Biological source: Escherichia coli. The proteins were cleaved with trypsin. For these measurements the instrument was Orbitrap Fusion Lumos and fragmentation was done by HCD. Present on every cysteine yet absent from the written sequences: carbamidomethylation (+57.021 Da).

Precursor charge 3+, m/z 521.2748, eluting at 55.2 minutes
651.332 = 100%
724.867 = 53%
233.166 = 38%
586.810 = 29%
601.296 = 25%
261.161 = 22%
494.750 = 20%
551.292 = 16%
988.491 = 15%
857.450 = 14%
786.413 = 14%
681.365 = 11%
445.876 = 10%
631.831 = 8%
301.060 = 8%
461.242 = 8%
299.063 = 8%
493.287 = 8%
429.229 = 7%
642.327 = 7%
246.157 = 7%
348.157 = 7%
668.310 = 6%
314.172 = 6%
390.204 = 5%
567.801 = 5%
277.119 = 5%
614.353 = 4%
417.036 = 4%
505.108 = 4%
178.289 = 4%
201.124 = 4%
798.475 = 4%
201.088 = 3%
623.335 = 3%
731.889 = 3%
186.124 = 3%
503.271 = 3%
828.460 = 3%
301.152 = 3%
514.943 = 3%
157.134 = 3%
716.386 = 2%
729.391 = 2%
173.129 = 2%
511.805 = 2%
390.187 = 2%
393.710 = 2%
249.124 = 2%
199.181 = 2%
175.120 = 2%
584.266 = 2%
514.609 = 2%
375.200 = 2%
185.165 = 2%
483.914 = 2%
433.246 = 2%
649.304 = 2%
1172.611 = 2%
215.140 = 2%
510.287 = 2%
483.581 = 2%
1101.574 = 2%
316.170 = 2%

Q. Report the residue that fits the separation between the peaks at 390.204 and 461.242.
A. Gap 71.038: alanine (A), residue mass 71.037.

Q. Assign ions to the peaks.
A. 175.120 -> y1 +R | 246.157 -> y2 +A | 375.200 -> y3 +E | 601.296 -> y5 +PE | 301.152 -> y5(2+) | 729.391 -> y6 +K | 786.413 -> y7 +G | 393.710 -> y7(2+) | 857.450 -> y8 +A | 429.229 -> y8(2+) | 988.491 -> y9 +M | 494.750 -> y9(2+) | 1101.574 -> y10 +I | 551.292 -> y10(2+) | 1172.611 -> y11 +A | 586.810 -> y11(2+) | 651.332 -> y12(2+) +E | 724.867 -> y13(2+) +F | 483.581 -> y13(3+) | 261.161 -> b2 +IF | 390.204 -> b3 +E | 461.242 -> b4 +A | 584.266 -> y5-NH3 | 642.327 -> y12-H2O(2+) | 233.166 -> a2 | 433.246 -> a4 | 186.124 -> GK internal | 201.088 -> EA internal | 249.124 -> FE-CO internal | 277.119 -> FE internal | 314.172 -> EAI internal | 316.170 -> AIM internal | 348.157 -> FEA internal | 483.914 -> y13(3+) iso1

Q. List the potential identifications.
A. IFEAIMAGKPEEAR
How sure: 99%